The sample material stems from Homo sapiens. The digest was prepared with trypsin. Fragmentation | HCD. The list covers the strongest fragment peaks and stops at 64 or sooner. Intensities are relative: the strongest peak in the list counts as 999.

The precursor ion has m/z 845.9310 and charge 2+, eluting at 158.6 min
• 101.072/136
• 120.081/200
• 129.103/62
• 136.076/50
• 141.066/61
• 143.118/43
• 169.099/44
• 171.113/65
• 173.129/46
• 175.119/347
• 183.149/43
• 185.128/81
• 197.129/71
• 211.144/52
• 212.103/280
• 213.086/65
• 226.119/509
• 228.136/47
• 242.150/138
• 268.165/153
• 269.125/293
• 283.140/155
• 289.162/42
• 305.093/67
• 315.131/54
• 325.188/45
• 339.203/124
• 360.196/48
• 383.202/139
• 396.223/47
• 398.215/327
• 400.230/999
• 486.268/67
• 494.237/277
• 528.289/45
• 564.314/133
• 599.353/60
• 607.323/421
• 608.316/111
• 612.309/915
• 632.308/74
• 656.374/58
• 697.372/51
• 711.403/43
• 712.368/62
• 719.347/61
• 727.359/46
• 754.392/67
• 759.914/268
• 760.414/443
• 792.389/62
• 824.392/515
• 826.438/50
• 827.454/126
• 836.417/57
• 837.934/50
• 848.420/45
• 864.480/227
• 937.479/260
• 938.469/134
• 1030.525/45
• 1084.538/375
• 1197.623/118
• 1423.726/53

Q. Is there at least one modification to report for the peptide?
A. Yes, specifically carbamylation on the N-terminus.

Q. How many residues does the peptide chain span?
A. The peptide has 15 residues.

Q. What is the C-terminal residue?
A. Arginine (R)

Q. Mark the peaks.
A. y1+ 175.119; y3+ 400.230; y5+ 612.309; y7+ 824.392; y8+ 937.479; y9+ 1084.538; y10+ 1197.623; b1+ 141.066; b2+ 212.103; b3+ 269.125; b5+ 494.237; b6+ 607.323; b7+ 754.392; y3-NH3+ 383.202; int. LP-CO 183.149; int. LP 211.144; int. PD 213.086; int. PQ 226.119; int. QL 242.150; int. GPQ 283.140; int. PQL 339.203; int. GPQL 396.223; int. PQLF 486.268; int. PQLFL 599.353; imm(Q) 101.072; imm(F) 120.081

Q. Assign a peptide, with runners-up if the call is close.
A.
1. [Carbamyl]-PAGPQLFLPDPDPQR (0.99)

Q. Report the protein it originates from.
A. Protein PAXX (PAXX, Q9BUH6), residues 155 to 169.